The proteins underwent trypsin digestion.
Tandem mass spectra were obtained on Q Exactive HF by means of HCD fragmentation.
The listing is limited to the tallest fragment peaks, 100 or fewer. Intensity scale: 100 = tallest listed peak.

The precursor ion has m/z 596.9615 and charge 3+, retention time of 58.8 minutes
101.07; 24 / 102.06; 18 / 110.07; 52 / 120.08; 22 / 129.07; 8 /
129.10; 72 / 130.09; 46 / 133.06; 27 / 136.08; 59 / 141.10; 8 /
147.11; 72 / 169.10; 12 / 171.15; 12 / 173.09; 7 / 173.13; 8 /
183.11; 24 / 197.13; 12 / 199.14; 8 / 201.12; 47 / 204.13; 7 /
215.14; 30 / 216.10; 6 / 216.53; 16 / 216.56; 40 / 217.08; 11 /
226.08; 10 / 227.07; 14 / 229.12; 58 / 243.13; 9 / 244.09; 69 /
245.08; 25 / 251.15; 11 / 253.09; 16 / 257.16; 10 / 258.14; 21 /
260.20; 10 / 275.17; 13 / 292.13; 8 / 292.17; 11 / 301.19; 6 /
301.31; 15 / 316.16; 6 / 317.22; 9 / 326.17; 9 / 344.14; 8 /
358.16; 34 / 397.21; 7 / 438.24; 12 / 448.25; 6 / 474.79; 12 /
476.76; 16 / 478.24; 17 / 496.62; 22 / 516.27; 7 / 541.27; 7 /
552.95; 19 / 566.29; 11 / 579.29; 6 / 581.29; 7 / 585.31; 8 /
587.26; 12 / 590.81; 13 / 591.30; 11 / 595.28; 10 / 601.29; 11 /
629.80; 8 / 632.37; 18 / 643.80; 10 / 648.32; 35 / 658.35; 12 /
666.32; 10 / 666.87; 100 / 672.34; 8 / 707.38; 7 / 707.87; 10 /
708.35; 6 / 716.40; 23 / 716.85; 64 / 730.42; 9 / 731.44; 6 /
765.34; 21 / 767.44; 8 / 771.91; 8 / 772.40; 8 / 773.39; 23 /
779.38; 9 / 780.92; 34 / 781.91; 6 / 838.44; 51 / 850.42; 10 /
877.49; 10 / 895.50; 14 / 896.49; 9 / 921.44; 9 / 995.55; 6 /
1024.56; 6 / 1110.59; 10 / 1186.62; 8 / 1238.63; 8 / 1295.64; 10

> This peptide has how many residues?
15 residues long.

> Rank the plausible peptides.
1. DQIHDVEGRYMQGLK, 0.99

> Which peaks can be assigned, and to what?
147.11	y1
129.10	y1-H2O
244.09	b2
716.85	y12(2+)
136.08	Imm-Y
110.07	Imm-H
130.09	y1-NH3
648.32	y11(2+)
101.07	Imm-Q
773.39	y13(2+)
765.34	b13(2+)
102.06	Imm-E
478.24	y12(3+)
476.76	y8(2+)
227.07	b2-NH3
590.81	y10(2+)
1295.64	y11
260.20	y2
226.08	b2-H2O
317.22	y3
344.14	internal-DVE
541.27	y9(2+)
216.10	a2
708.35	y12-NH3(2+)